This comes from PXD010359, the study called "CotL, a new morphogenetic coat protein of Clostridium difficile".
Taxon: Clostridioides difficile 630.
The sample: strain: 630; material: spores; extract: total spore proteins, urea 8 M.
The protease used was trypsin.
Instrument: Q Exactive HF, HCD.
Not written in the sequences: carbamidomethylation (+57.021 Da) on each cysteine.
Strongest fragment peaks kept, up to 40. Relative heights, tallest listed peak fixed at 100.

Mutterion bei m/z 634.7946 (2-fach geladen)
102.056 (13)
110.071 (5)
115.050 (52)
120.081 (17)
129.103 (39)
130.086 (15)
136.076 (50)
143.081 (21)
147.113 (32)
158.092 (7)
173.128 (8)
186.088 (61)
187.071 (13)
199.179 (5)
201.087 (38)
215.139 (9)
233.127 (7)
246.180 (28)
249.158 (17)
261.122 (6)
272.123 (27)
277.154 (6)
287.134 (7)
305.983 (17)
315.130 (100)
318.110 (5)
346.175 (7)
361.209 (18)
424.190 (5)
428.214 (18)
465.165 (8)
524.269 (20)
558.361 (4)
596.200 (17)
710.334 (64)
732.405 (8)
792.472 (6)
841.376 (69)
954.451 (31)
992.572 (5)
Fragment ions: {"y1 +K": 147.113, "y2 +V": 246.180, "y3 +D": 361.209, "y4 +Y": 524.269, "y6 +GE": 710.334, "y7 +M": 841.376, "y8 +I": 954.451, "b1 +(carb)-A": 115.050, "b2 +A": 186.088, "b3 +E": 315.130, "b4 +I": 428.214, "y1-H2O": 129.103, "y1-NH3": 130.086, "a2": 158.092, "a3": 287.134, "GE internal": 187.071, "AE internal": 201.087, "MGE internal": 318.110, "GEYD internal": 465.165, "imm(E)": 102.056, "imm(Y)": 136.076}
Leading candidate: (carb)-AAEIMGEYDVK (confidence 90%)
Monoisotopic mass: 1267.5755 Da
Error: -0.6 ppm
Explained intensity: 78%
Cleavages seen: 9 of 10
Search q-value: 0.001
Protein: Universal stress protein A (UspA) (CD630_08120, Q18A09)
Protein positions: 68-78
Taxon: Clostridioides difficile
Observed mass: 1267.575 Da
Stretches of unproven order: G6-E7